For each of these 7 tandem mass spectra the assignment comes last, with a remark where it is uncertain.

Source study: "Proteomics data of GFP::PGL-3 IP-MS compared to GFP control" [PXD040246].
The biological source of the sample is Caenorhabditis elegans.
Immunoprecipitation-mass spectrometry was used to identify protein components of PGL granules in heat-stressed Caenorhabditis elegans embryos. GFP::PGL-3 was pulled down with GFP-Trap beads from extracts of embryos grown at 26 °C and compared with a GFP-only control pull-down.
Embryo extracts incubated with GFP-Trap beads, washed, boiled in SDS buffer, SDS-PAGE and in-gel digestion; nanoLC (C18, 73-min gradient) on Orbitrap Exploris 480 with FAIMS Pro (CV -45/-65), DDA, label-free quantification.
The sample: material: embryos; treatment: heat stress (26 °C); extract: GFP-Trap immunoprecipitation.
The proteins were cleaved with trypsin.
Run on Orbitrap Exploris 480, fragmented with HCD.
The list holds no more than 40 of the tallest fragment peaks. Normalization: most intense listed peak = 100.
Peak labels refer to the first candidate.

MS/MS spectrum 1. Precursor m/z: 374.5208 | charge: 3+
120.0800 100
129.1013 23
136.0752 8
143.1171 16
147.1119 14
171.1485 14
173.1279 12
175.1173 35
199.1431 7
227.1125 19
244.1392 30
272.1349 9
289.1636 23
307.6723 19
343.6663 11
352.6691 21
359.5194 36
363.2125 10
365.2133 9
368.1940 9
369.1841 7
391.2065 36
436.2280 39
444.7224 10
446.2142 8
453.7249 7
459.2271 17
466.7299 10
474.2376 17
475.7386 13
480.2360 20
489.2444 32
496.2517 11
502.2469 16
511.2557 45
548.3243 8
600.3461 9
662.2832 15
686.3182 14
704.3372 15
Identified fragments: y1 +R 175.1173; y2 +N 289.1636; y3 +F 436.2280; b2 +SR 244.1392; b3 +F 391.2065; b6 +PT(-h2o)D 686.3182; b6++ 343.6663; y2-NH3 272.1349; b2-NH3 227.1125; a3 363.2125; imm(F) 120.0800
Leading candidate: SRFPT(-h2o)DFNR
How sure: 55%
Could also be: SRFPTD(-h2o)FNR, probability 30%

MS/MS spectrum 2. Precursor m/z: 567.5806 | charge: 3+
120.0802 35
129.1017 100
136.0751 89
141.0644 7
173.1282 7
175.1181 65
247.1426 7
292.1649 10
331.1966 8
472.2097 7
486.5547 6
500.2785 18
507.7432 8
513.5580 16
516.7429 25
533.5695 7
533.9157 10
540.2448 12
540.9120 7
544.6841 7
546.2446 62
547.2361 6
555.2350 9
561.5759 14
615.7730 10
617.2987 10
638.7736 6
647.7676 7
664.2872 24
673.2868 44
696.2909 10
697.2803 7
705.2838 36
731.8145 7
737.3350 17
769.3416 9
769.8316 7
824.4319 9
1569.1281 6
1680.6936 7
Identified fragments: y1 +R 175.1181; y4 +PID 500.2785; y10++ 647.7676; y11++ +D 705.2838; y12++ +K 769.3416; b2 +YK 292.1649; b8++ 544.6841; y10-CH4SO++ 615.7730; y10-H2O++ 638.7736; y11-CH4SO++ 673.2868; y11-H2O++ 696.2909; y12-CH4SO++ 737.3350; b11-H2O++ 697.2803; p-CH4SO+++ 546.2446; p-H2O+++ 561.5759; imm(F) 120.0802; imm(Y) 136.0751
Leading candidate: YKDM(ox)DYAFLPIDR + a calcium ion in place of two protons (+37.947 Da) (site open)
How sure: 90%

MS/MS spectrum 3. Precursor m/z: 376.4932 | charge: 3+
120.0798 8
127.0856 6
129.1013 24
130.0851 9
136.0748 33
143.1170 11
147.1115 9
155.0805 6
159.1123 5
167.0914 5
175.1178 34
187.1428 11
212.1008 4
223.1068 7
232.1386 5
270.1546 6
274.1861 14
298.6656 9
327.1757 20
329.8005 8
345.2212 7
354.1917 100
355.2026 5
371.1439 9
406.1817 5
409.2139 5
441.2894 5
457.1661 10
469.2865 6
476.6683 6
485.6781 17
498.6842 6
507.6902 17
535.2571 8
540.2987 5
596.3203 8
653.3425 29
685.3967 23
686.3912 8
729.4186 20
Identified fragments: y1 +R 175.1178; y2 +V 274.1861; y6++ 371.1439; y8++ +GD 457.1661; y9++ +T 507.6902; y9-H2O++ 498.6842; a2 187.1428
Leading candidate: LTGDADQDVR with a calcium ion in place of two protons (+37.947 Da) (unlocalised)
How sure: 90%

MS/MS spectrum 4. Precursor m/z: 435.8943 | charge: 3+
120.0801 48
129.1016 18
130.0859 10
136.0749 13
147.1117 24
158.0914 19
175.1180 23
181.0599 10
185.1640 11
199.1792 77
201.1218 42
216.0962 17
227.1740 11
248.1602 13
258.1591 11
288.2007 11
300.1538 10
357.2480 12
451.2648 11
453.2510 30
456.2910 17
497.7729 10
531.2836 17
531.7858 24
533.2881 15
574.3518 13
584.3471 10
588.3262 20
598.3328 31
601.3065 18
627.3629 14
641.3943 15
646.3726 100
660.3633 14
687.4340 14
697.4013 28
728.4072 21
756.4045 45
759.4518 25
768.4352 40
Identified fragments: y1 +R 175.1180; y2 +L 288.2007; y3 +Y 451.2648; y4 +F 598.3328; y5 +V 697.4013; y6 +A 768.4352; y7++ +H 453.2510; b2 +SQ 216.0962; y1-NH3 158.0914; y10-NH3++ 601.3065; imm(F) 120.0801; imm(Y) 136.0749
Leading candidate: SQNAHAVFYLR
How sure: 99%
PTMs: none; Precursor error: -1.1 ppm; Peptide ends: one end was not made by the enzyme; Order not shown by the fragments: S1-Q2, N3-A4

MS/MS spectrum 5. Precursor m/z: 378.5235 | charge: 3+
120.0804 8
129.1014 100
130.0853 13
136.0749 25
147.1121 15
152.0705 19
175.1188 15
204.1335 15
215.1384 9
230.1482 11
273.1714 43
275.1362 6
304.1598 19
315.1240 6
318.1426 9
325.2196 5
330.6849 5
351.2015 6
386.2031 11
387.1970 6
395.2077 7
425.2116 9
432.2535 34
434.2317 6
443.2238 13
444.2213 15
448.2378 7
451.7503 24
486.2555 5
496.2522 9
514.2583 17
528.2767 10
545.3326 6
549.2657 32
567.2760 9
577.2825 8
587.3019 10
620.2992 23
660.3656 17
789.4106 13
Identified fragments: y1 +K 147.1121; y2 +G 204.1335; y3 +F 351.2015; y5 +DT(-h2o) 549.2657; y5++ 275.1362; y6 +A 620.2992; b4 386.2031; b5 +G 443.2238; b6 +A 514.2583; y1-H2O 129.1014; y1-NH3 130.0853; b3-H2O++ 120.0804; b5-H2O 425.2116; b6-H2O 496.2522
Leading candidate: KAGEGAADT(-h2o)FGK
How sure: 75%
Could also be: KAGEGAAD(-h2o)TFGK, probability 10%

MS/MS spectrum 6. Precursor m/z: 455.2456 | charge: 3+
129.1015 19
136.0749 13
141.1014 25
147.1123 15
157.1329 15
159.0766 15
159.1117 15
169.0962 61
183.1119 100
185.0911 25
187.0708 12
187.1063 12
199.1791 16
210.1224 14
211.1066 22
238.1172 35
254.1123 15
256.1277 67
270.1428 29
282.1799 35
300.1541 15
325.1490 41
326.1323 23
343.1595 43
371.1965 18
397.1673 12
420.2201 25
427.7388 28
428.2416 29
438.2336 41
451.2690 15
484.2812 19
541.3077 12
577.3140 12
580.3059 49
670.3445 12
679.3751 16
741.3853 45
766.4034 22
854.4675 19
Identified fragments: y1 +K 147.1123; y4 +HEK 541.3077; y5 +E 670.3445; y6 +A 741.3853; y6++ 371.1965; y7 +I 854.4675; y7++ 427.7388; y8++ +L 484.2812; y10++ +DA 577.3140; b2 +(pyro)-EV 211.1066; b3 +D 326.1323; b4 +A 397.1673; y1-H2O 129.1015; a2 183.1119; internal-DAL 300.1541; y7++ 13C 428.2416
Leading candidate: (pyro)-EVDALIAEHEKK
How sure: 75%
Could also be: other, probability 25%

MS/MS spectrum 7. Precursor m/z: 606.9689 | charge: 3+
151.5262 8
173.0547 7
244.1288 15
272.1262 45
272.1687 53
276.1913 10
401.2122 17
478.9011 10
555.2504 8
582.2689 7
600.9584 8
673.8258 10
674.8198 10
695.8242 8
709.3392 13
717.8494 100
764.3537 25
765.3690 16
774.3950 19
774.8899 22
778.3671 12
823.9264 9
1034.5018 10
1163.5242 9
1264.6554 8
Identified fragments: y2 +PR 272.1687; y3 +E 401.2122; y12++ 717.8494; y13++ +L 774.3950; y14++ +V 823.9264; b2 +GD 173.0547; b3 +V 272.1262; y12-NH3++ 709.3392; b14-H2O++ 765.3690; a3 244.1288; p-H2O+++ 600.9584; y13++ 13C 774.8899
Leading candidate: GDVLPLSHTITFDEPR + a sodium ion in place of a proton (+21.982 Da) (site open)
How sure: 40%
Could also be: other, probability 60%